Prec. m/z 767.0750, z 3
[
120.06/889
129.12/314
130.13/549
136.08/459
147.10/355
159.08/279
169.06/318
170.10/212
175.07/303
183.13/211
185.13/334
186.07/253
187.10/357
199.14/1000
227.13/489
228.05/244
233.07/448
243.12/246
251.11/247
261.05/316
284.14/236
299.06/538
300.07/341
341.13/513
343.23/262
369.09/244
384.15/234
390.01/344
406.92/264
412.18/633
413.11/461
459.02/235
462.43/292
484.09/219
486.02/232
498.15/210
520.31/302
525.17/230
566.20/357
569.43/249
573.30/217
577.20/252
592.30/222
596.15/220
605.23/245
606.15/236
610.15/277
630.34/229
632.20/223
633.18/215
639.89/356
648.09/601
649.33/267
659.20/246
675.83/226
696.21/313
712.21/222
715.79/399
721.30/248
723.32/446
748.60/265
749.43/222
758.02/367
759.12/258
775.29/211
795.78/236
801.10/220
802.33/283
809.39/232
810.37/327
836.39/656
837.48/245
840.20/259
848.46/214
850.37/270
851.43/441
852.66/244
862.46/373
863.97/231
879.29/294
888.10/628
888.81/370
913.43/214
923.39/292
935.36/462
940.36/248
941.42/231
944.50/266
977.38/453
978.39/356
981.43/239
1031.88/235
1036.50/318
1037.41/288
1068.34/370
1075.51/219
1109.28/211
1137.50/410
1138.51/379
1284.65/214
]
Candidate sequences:
- IINALPYETFTTVLFYTHR: very high, 99%
Modified residues: none; Elemental formula: C110H163N25O29; Monoisotopic mass: 2298.2049 Da; Backbone bonds with an ion: 14 of 18; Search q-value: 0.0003; Source protein: COMM domain-containing protein 10 homolog Vlet (Vlet, Q9VYV9); Position in protein: 18-36; Measured neutral mass: 2298.203 Da; Stretches of unproven order: P6-Y7, E8-T9, T17-H18
Ions assigned: 199.14 a2; 120.06 immonium F; 836.39 y6; 412.18 b4; 888.10 y14²⁺; 341.13 b3; 227.13 b2; 935.36 y7; 413.11 y3; 136.08 immonium Y; 723.32 y5; 1137.50 y9; 862.46 b15²⁺; 758.02 y12²⁺; 1036.50 y8; 175.07 y1; 569.43 y9²⁺; 837.48 y6 13C; 384.15 a4; 525.17 b5; 632.20 b11²⁺; 1284.65 y10

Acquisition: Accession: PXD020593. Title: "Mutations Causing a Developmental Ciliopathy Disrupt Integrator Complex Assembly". Organisms in this study: Drosophila melanogaster and Homo sapiens. Experimental condition: strain: S2. The peptides result from digestion with trypsin. What were the spectra measured on? Orbitrap Fusion. MS2 resolution: low (0.5 m/z tolerance).